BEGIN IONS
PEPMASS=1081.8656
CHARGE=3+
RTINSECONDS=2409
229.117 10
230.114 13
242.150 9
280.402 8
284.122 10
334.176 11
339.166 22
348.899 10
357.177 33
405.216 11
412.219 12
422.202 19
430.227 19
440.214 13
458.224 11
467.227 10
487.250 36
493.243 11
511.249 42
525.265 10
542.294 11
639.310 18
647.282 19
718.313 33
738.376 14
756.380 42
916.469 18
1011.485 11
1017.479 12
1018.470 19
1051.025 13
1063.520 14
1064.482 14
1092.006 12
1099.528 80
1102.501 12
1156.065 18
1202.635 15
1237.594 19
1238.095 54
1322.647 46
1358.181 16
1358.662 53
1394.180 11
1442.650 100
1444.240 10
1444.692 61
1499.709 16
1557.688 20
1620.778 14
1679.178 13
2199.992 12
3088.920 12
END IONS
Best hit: EVQTAAGIYLPADKTKDPNEGEVVAC[Carbamidomethyl]GPGEK
How sure: high, 99%
Other candidates: none
Mods: carbamidomethylation on C26
Theoretical neutral mass: 3242.5765 Da
Bond coverage: 16 of 30
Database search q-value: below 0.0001
Protein: Uncharacterized protein (PTTT1_LOCUS29696, A0A8J9S7N3)
Species: Phaeodactylum tricornutum
Measured neutral mass: 3242.575 Da
Residues the ladder does not order: E1-V2, G7-I8, P11-K16, P18-E20, G21-E22, P28-K31
Ions assigned:
229.117  b2
230.114  internal QT
242.150  internal AGI
284.122  internal PAD
334.176  internal GIY
339.166  b3-H2O
357.177  b3
412.219  y4-H2O
430.227  y4
440.214  b4-H2O
458.224  b4
487.250  y5
511.249  b5-H2O
639.310  b7-H2O
647.282  y6
718.313  y7
916.469  y9
1099.528  y21(2+)
1102.501  y11
1156.065  y22(2+)
1237.594  y23(2+)
1238.095  y23(2+) 13C
1322.647  y25(2+)
1358.181  y26(2+)
1442.650  y14
1499.709  y29-NH3(2+)
1557.688  y15

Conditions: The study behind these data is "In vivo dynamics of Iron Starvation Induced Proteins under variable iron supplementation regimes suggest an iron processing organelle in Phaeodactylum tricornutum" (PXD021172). Biological source: Phaeodactylum tricornutum. The sample: material: cells. Peptides were generated by digestion with trypsin. Mass spectrometer used: Q Exactive Plus.